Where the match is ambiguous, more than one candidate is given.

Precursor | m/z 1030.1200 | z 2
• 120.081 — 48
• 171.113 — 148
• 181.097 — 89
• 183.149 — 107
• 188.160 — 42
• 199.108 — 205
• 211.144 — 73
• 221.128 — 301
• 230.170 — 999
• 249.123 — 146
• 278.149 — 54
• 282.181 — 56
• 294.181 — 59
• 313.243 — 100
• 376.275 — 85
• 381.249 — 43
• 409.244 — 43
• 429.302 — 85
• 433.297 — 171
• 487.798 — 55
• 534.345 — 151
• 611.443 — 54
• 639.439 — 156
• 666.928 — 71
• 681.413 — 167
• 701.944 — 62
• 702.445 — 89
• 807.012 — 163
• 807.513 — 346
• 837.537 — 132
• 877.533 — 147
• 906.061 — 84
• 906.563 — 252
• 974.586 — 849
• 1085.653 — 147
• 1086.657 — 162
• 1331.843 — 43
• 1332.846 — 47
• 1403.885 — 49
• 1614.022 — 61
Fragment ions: 376.275 (y1) | 433.297 (y2) | 534.345 (y3) | 681.413 (y4) | 877.533 (y6) | 974.586 (y7) | 487.798 (y7++) | 1331.843 (y8) | 701.944 (y9++) | 807.012 (y11++) | 906.061 (y13++) | 249.123 (b2) | 1085.653 (b8) | 221.128 (a2) | 171.113 (int PT-CO) | 181.097 (int PT-H2O) | 183.149 (int PI-CO) | 199.108 (int PT) | 211.144 (int PI) | 282.181 (int PIA) | 294.181 (int PPV) | 409.244 (int PTPI) | 429.302 (int AK(+229.16)) | 639.439 (int PIAK(+229.16)) | 837.537 (int PTPIAK(+229.16)) | 120.081 (Imm-F) | 230.170 (cleaved tag) | 702.445 (y9++ M+1) | 1086.657 (b8 M+1) | 1332.846 (y8 M+1)
Shortlist: {"TFPTPIAK(+229.16)PPVFTGK(+229.16)": "99%"}
Share of listed intensity explained: 83%; Cleavages seen: 10 of 14; Source protein: Lipoamide acyltransferase component of branched-chain alpha-keto acid dehydrogenase complex, mitochondrial (Dbt, P53395); Residues: 236-250; Species: Mus musculus; Neutral mass: 2058.225 Da

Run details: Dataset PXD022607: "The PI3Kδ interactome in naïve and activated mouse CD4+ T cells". Source organism: Mus musculus. Recorded for this sample: material: CD4+ T cell blasts; extract: streptavidin affinity purification; mixed: p110δ-AviTag vs control pull-down, unstimulated vs TCR-stimulated. Enzyme used for proteolysis: trypsin. Precursors were fragmented using HCD; instrument: Q Exactive Plus.